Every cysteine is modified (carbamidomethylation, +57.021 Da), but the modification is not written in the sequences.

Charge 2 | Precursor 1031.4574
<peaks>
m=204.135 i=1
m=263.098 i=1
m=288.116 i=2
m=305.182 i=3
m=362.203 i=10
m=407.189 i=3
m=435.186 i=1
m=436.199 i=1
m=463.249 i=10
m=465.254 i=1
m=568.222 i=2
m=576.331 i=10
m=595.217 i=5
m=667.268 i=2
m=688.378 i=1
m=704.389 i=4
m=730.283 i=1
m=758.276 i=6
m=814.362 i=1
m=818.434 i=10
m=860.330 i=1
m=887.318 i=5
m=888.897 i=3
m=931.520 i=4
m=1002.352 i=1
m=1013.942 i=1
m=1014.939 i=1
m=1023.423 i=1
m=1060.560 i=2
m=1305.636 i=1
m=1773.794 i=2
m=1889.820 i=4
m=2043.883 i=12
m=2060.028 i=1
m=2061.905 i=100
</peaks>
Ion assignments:
  204.135 y2 +GK
  305.182 y3 +T
  362.203 y4 +G
  463.249 y5 +T
  576.331 y6 +L
  704.389 y7 +Q
  818.434 y8 +N
  931.520 y9 +L
  1060.560 y10 +E
  814.362 y14^2
  1889.820 y16 +DF
  288.116 b3 +ATD
  435.186 b4 +F
  595.217 b5 +C
  758.276 b6 +Y
  887.318 b7 +E
  1002.352 b8 +D
  407.189 a4
  730.283 a6
  2061.905 precursor
Likeliest peptide: ATDFCYEDELNQLTGTGK
Confidence: 99%
PTMs: only the fixed ones
Elemental formula: C87H132N22O34S
Theoretical neutral mass: 2060.8997 Da
Precursor error: +0.3 ppm
Explained intensity: 85%
From protein: assimilatory sulfite reductase (NADPH) (Amuc_0631, B2UPJ1)
Location: 271-288
Protein's organism: Akkermansia muciniphila
Observed mass: 2060.900 Da

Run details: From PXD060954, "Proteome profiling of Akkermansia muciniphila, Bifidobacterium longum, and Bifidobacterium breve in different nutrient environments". Taxon: Akkermansia muciniphila ATCC BAA-835. Cell pellets lysed in 8 M urea, reduced, FASP alkylation and trypsin digestion, C18 ZipTip desalting; nanoElute C18 (25 cm Aurora) separation on a timsTOF Pro in positive DDA-PASEF mode; spectral counting (NSAF) quantification. Conditions of this sample: strain: ATCC BAA-835; treatment: monoculture; medium: BHI base medium; material: cell pellet; time: 24 h. Digestion: trypsin. These spectra were measured on timsTOF Pro.